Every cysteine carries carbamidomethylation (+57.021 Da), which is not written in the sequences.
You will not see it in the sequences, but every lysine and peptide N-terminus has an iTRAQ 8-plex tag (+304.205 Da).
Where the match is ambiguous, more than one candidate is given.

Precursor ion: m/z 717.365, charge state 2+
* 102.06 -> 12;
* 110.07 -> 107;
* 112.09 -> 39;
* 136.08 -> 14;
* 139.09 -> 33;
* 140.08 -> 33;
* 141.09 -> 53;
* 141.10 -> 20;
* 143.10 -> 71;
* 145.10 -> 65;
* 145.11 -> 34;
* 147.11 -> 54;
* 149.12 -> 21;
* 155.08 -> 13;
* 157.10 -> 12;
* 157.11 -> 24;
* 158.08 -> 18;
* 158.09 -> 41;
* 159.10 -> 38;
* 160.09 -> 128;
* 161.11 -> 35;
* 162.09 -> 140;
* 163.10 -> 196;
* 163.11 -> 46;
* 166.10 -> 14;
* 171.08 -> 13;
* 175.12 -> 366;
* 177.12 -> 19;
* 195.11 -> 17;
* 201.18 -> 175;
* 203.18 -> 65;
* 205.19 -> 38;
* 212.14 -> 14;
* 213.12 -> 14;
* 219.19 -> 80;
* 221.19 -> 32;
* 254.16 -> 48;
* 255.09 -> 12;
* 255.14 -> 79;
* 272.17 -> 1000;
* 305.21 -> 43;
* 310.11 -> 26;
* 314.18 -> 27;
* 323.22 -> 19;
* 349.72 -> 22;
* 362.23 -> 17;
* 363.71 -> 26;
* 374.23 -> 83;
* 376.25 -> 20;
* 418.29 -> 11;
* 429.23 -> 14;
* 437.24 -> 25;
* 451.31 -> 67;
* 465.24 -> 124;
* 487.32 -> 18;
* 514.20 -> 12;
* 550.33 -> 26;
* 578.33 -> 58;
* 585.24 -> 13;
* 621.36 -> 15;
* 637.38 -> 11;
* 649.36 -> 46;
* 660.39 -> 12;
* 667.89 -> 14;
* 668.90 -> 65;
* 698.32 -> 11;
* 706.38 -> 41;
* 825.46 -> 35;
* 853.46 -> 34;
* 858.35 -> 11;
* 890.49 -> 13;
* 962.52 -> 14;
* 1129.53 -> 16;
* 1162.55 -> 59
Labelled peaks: 175.12 y(1) +R; 272.17 y(2) +P; 465.24 b(1) +C; 578.33 b(2) +I; 649.36 b(3) +A; 706.38 b(4) +G; 853.46 b(5) +F; 1162.55 b(8) +HGD; 157.11 y(1)-H2O; 158.09 y(1)-NH3; 254.16 y(2)-H2O; 255.14 y(2)-NH3; 437.24 a(1); 550.33 a(2); 621.36 a(3); 825.46 a(5); 310.11 int HGD; 110.07 immonium H; 112.09 immonium R-NH3; 305.21 intact tag
Candidate peptides:
1) CIAGFHGDPR: very strong
Chemical formula: C55[13C]7H96N19[15N]O17S; Explained intensity: 52%; Bonds covered: 7 of 9; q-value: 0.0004; Neutral mass: 1432.715 Da

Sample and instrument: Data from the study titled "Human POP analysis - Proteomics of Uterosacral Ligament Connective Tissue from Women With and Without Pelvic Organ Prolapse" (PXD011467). Biological source: Homo sapiens. Cleaved with trypsin. Tandem mass spectra were obtained on Q Exactive.